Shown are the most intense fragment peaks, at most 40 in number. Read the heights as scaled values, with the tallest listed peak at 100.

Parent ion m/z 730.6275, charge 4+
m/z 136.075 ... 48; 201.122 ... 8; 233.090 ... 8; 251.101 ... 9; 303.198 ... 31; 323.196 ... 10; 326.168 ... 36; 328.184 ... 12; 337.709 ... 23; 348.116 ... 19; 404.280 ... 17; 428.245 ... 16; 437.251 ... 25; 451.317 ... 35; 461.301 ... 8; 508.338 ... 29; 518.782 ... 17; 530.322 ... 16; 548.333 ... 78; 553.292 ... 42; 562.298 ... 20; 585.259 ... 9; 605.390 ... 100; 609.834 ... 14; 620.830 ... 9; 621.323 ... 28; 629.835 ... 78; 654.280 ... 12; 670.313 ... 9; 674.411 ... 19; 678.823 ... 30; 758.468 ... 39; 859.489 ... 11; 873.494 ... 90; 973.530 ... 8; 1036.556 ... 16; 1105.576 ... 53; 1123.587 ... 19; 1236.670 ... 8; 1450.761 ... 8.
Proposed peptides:
1) [TMTpro]-VGSPLDYSLVDLPSTNGQS[Phospho]PGK[TMTpro] (confidence 0.99)
Mods: a TMTpro tag on the N-terminus, phosphorylation on S19 and a TMTpro tag on K22
Chemical formula: C113[13C]14H206N27[15N]4O44P
Calculated mass: 2918.4924 Da
Error: -3.9 ppm
Explained intensity: 80%
Bonds covered: 13 of 21
Residues the ladder does not order: P4-L5, V10-D11, P13-S19
Interpreted peaks: [(136.075, "immonium Y"), (201.122, "SL internal"), (233.090, "YS-H2O internal"), (251.101, "YS internal"), (303.198, "y3²⁺"), (326.168, "PLD internal"), (328.184, "LVD internal"), (337.709, "y4-H3PO4²⁺"), (404.280, "b1"), (451.317, "y1"), (461.301, "b2"), (508.338, "y2"), (530.322, "b3-H2O"), (548.333, "b3"), (585.259, "PSTNGQ internal"), (605.390, "y3"), (629.835, "y10-H3PO4²⁺"), (670.313, "y10-NH3²⁺"), (674.411, "y4-H3PO4"), (678.823, "y10²⁺"), (758.468, "b5"), (859.489, "y6-H3PO4"), (873.494, "b6"), (973.530, "y7-H3PO4"), (1036.556, "b7"), (1105.576, "b8-H2O"), (1123.587, "b8"), (1236.670, "b9"), (1450.761, "b11")]

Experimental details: The peptides come from proteins digested with trypsin. Fragmentation was done with HCD.